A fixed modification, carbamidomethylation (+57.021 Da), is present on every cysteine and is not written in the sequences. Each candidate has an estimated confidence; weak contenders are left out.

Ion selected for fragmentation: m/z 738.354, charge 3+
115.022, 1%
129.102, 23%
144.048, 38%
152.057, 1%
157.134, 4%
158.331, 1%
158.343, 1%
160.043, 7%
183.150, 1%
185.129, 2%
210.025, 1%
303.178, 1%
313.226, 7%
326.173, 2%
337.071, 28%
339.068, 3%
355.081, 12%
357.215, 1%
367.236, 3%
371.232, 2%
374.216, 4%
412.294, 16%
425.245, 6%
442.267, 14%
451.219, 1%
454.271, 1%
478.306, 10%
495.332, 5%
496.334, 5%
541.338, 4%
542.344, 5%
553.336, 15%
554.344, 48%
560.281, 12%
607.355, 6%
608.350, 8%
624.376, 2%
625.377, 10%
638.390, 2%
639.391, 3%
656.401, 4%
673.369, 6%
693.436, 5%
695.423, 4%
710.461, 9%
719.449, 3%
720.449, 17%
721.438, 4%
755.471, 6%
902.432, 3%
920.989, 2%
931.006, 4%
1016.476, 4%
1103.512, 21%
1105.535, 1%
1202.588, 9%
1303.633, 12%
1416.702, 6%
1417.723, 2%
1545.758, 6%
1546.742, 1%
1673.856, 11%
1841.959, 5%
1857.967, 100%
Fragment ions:
1103.512,y10
326.173,b3
454.271,b4
Best match: DLPKPNKSDDESQANDAVNR (60%); alternatively something else (40%)
Neutral mass: 2212.040 Da

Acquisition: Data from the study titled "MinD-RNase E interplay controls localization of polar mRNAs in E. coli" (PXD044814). Sample source (organism): Escherichia coli. Experimental condition: strain: chi1488 (minicell-producing); material: minicells (cell poles); extract: anti-GFP pull-down of MS2-GFP-bound RNA, on-bead tryptic digest. Enzymatic digestion was performed using trypsin. The spectra were recorded on Q Exactive Plus. Peaks come from MaxQuant's processed lists, in which most multiply charged fragments are given as 1+.